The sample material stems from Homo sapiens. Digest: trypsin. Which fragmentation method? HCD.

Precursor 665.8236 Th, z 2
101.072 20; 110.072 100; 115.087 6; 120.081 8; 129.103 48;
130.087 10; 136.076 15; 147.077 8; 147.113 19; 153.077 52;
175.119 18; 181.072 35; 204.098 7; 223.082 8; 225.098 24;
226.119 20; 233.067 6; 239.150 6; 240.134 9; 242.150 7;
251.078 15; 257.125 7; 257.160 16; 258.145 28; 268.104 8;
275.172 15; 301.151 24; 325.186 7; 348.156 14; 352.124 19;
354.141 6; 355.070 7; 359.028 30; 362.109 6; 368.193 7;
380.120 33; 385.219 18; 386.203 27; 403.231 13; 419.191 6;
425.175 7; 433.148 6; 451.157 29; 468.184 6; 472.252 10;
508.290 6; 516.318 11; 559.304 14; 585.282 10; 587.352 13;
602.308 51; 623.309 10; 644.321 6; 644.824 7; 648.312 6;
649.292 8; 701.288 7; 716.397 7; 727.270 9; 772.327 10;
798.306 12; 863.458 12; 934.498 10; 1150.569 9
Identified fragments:
y1 +K	147.113
y2 +Q	275.172
y3 +Q	403.231
y4 +L	516.318
y5 +A	587.352
y6 +E	716.397
y7 +F	863.458
y8 +A	934.498
y10 +SE	1150.569
b1 +(carb)-H	181.072
b2 +S	268.104
b4 +EA	468.184
y1-18	129.103
y1-17	130.087
y2-18	257.160
y2-17	258.145
y3-18	385.219
y3-17	386.203
a1	153.077
EAF internal	348.156
AFEA internal	419.191
imm(Q)	101.072
imm(H)	110.072
imm(F)	120.081
Rank 1: (carb)-HSEAFEALQQK
Certainty: 99%
Backbone bonds with an ion: 10 of 10
Protein: Cytoskeleton-associated protein 4 (CKAP4, Q07065)
Residues: 395-405
Observed mass: 1329.633 Da